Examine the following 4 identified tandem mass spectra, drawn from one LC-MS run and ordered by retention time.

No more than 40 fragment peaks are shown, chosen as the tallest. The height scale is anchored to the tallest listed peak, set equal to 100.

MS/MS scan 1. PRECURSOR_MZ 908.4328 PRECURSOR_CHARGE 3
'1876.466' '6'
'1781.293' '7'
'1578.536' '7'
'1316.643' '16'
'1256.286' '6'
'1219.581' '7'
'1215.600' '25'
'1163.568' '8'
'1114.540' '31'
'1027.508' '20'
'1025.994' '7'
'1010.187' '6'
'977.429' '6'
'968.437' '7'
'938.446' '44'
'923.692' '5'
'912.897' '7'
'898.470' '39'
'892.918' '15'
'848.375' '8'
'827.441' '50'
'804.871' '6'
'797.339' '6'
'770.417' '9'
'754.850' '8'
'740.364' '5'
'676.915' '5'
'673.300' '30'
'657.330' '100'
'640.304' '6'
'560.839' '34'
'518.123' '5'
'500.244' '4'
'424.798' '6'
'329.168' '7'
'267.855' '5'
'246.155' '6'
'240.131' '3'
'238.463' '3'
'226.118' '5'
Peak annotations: {"246.16": "y2 +AR", "657.33": "y6", "329.17": "y6 2+", "770.42": "y7 +L", "827.44": "y8 +G", "898.47": "y9 +A", "1027.51": "y10 +E", "1114.54": "y11 +S", "1215.60": "y12 +T", "1316.64": "y13 +T", "892.92": "y17 2+", "673.30": "b9", "938.45": "b12 +PPA", "1163.57": "b14 +PQ", "804.87": "b18 2+", "848.38": "b19 2+ +S", "912.90": "b20 2+ +E", "640.30": "y6-NH3", "968.44": "b22-NH3 2+", "226.12": "int(PQ)"}
Rank 1: GGGGGGSSRPPAPQENTTSEAGLPQGEAR via the M+1 peak (prob. 0.90)
Source protein: RNA-binding protein Raly (RALY, Q9UKM9) | Residues: 246-274

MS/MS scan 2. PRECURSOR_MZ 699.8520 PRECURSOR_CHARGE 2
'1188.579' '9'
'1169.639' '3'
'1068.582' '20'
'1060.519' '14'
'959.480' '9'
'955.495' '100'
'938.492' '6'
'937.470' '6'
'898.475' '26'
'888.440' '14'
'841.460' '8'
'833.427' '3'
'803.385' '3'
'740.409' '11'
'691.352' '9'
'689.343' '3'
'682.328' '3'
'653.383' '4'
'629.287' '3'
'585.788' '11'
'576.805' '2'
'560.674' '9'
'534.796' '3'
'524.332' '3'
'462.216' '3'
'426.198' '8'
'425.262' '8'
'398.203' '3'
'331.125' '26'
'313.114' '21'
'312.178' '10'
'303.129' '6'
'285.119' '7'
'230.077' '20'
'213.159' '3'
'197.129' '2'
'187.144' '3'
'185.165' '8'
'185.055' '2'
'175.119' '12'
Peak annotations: {"175.12": "y1 +R", "312.18": "y2 +H", "425.26": "y3 +I", "524.33": "y4 +V", "653.38": "y5 +E", "740.41": "y6 +S", "841.46": "y7 +T", "898.48": "y8 +G", "955.50": "y9 +G", "1068.58": "y10 +L", "534.80": "y10 2+", "1169.64": "y11 +T", "230.08": "b2 +DN", "331.13": "b3 +T", "576.81": "y11-NH3 2+", "313.11": "b3-H2O", "426.20": "b4-H2O", "303.13": "a3", "185.17": "int(VI-CO)", "213.16": "int(VI)"}
Rank 1: DNTLGGTSEVIHR (prob. 0.99)
Source protein: Paired amphipathic helix protein Sin3a (SIN3A, Q96ST3) | Residues: 654-666

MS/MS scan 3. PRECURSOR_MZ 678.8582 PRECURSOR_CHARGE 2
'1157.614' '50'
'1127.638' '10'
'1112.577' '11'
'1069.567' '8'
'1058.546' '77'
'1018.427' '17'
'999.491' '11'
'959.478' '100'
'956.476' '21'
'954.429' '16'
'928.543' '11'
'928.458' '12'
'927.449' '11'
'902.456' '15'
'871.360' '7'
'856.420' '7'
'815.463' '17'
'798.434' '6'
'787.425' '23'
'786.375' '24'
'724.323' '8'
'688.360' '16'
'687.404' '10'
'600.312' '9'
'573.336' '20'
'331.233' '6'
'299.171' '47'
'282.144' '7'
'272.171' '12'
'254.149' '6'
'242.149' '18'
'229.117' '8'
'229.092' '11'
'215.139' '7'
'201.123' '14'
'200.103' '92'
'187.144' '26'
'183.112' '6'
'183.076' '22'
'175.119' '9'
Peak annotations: {"175.12": "y1 +R", "272.17": "y2 +P", "573.34": "y5 +TSL", "688.36": "y6 +D", "787.43": "y7 +V", "902.46": "y8 +D", "959.48": "y9 +G", "1058.55": "y10 +V", "1157.61": "y11 +V", "200.10": "b2 +AQ", "299.17": "b3 +V", "183.08": "b2-NH3", "282.14": "b3-NH3", "183.11": "int(SL-H2O)", "201.12": "int(SL)"}
Rank 1: AQVVGDVDTSLPR (prob. 0.99)
Source protein: 116 kDa U5 small nuclear ribonucleoprotein component (EFTUD2, Q15029) | Residues: 382-394

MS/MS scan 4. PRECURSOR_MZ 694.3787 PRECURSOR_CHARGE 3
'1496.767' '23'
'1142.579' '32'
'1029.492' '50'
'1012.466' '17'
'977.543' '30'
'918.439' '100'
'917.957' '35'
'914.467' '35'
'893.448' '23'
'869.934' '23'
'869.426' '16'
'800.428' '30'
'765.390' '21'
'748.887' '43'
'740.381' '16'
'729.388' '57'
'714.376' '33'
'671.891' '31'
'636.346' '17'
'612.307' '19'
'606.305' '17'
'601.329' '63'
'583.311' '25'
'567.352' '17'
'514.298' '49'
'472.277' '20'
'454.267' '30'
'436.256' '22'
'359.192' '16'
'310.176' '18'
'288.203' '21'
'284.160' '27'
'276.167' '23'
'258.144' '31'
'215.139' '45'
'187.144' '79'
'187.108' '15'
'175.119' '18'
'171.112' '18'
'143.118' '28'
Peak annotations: {"175.12": "y1 +R", "288.20": "y2 +L", "514.30": "y4 +PE", "601.33": "y5 +S", "729.39": "y6 +Q", "800.43": "y7 +A", "914.47": "y8 +N", "1029.49": "y9 +D", "1142.58": "y10 +L", "1496.77": "y14", "748.89": "y14 2+", "215.14": "b2 +TL", "472.28": "b5 +SVA", "1012.47": "y9-NH3", "740.38": "y14-NH3 2+", "284.16": "b3-H2O", "454.27": "b5-H2O", "567.35": "b6-H2O", "187.14": "a2", "143.12": "int(VA-CO)", "171.11": "int(VA)", "187.11": "int(SV)", "258.14": "int(SVA)", "583.31": "int(PGSILD)"}
Rank 1: TLSVALPGSILDNAQSPELR (prob. 0.99)
Source protein: 28S rRNA (uridine-N(3))-methyltransferase (SPOUT1, Q5T280) | Residues: 74-93

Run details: Derived from Homo sapiens. Recorded for this sample: strain: NB4; material: cells; medium: RPMI-1640; method: label-free nanoLC-MS/MS, Q Exactive, Top10 HCD. Fragmentation technique: HCD.